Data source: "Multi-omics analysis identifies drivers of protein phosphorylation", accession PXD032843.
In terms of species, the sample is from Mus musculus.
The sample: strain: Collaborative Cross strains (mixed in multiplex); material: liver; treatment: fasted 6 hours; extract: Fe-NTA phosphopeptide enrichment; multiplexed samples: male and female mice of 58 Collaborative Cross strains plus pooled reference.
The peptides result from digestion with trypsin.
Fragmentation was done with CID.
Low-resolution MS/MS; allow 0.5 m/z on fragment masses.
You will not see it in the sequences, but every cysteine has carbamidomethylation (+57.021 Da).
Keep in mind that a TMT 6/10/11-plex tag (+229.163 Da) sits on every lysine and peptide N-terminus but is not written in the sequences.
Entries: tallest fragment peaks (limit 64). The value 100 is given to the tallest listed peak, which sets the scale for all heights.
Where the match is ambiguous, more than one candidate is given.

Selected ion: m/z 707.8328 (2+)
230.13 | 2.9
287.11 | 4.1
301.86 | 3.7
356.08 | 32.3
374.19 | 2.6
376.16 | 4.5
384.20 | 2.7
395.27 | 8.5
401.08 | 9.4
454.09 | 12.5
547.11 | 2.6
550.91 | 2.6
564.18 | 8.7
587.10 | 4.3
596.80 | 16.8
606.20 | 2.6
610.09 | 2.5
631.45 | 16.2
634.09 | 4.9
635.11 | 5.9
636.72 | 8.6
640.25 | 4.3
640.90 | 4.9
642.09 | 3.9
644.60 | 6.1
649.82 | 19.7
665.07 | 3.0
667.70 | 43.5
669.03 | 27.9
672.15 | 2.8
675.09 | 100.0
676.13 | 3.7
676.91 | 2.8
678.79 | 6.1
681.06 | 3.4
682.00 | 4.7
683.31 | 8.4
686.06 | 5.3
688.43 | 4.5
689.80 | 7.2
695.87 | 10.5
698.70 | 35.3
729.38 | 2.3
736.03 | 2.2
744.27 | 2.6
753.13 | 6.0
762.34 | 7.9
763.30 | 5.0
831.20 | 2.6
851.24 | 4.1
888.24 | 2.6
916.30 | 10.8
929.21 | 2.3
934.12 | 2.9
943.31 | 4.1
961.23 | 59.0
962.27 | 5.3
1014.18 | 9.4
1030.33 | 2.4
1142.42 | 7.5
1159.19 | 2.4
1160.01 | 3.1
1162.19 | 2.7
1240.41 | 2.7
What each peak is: y3 +PER 401.08, y4 +Y 564.18, y8 961.23, b2 +GS[Phospho] 454.09, b6 851.24, b7 +Y 1014.18, b9 +PE 1240.41, y4-17 547.11, y8-18 943.31, y9-98 1030.33, b2-98 356.08, b4-18 634.09, b5-18 762.34, b6-98 753.13, b7-98 916.30, b9-98 1142.42, p-18(2+) 698.70, y8 13C 962.27
Peptide: GS[Phospho]PTQAYPER (prob. 99%)
PTMs: phosphorylation on S2 | Precursor mass error: +1.3 ppm | Share of listed intensity explained: 36% | Bond coverage: 4 of 9 | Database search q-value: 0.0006 | Species: Mus musculus | Measured neutral mass: 1413.651 Da | Stretches of unproven order: G1-S2, P3-A6, P8-E9